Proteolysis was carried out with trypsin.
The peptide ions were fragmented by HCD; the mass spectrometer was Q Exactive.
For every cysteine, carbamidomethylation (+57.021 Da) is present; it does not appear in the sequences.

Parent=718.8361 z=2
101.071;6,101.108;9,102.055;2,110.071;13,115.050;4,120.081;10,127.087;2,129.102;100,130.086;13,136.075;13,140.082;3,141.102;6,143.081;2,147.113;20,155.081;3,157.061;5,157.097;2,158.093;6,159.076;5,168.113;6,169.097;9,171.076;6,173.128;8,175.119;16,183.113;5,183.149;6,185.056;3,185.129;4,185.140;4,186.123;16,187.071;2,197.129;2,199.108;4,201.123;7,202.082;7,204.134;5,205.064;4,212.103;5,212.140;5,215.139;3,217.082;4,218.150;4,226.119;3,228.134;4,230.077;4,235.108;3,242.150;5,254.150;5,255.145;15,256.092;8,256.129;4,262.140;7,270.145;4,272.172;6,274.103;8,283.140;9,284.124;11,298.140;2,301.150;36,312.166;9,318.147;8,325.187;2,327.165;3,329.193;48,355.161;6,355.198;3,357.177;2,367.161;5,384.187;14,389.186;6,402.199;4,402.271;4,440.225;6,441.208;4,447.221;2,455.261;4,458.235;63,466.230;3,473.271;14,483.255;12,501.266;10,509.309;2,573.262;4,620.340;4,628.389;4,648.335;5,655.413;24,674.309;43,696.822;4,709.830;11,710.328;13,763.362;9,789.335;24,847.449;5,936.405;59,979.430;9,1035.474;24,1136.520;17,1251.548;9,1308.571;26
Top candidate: KGDTVFDTDEGPR (99%)
PTMs: none
Chemical formula: C60H93N17O24
Bond coverage: 12 of 12
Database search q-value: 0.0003
Explained peaks: 101.108: a1; 102.055: E immonium; 120.081: F immonium; 127.087: int. GP-CO; 155.081: int. GP; 158.093: y1-NH3; 159.076: int. EG-CO; 168.113: b2-H2O; 169.097: b2-NH3; 173.128: int. TV-CO; 175.119: y1; 183.113: int. TV-H2O; 186.123: b2; 187.071: int. EG; 201.123: int. TV; 217.082: int. DT; 255.145: y2-NH3; 256.092: int. GDT-H2O; 272.172: y2; 274.103: int. GDT; 283.140: b3-H2O; 284.124: b3-NH3; 301.150: b3; 312.166: y3-NH3; 329.193: y3; 384.187: b4-H2O; 402.199: b4; 440.225: y4-H2O; 441.208: y4-NH3; 458.235: y4; 473.271: a5; 483.255: b5-H2O; 501.266: b5; 573.262: y5; 620.340: a6; 648.335: b6; 674.309: y6; 709.830: precursor-H2O++; 710.328: precursor-NH3++; 763.362: b7; 789.335: y7; 936.405: y8; 979.430: b9; 1035.474: y9; 1136.520: y10; 1251.548: y11; 1308.571: y12